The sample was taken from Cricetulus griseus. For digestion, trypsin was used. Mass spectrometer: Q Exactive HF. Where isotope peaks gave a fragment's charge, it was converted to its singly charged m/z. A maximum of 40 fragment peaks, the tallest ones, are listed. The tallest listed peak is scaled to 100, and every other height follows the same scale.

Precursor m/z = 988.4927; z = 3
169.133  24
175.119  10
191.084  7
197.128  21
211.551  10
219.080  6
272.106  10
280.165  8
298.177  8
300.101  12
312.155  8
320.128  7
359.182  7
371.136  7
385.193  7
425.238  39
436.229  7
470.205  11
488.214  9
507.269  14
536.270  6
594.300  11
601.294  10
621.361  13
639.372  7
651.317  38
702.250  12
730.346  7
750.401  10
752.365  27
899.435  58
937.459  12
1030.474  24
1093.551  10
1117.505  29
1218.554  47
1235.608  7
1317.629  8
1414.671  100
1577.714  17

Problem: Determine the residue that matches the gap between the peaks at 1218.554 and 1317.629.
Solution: Gap 99.075: valine (V), residue mass 99.068.

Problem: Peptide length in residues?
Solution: 27 residues.

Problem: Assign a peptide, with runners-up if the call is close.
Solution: SMTSVLEPVLDLTYPVTSMFTGSAFNR - secure, 99%

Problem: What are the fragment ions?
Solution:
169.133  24 internal-PV-28
175.119  10 y1
191.084  7 a2
197.128  21 internal-PV
211.551  10 n/a
219.080  6 b2
272.106  10 n/a
280.165  8 internal-PVT-18
298.177  8 internal-PVT
300.101  12 n/a
312.155  8 n/a
320.128  7 b3
359.182  7 n/a
371.136  7 n/a
385.193  7 n/a
425.238  39 internal-PVLD
436.229  7 y3
470.205  11 n/a
488.214  9 b5-18
507.269  14 y4
536.270  6 n/a
594.300  11 y5
601.294  10 b6-18
621.361  13 n/a
639.372  7 internal-PVLDLT
651.317  38 y6
702.250  12 n/a
730.346  7 b7-18
750.401  10 n/a
752.365  27 y7
899.435  58 y8
937.459  12 n/a
1030.474  24 y9
1093.551  10 n/a
1117.505  29 y10
1218.554  47 y11
1235.608  7 n/a
1317.629  8 y12
1414.671  100 y13
1577.714  17 y14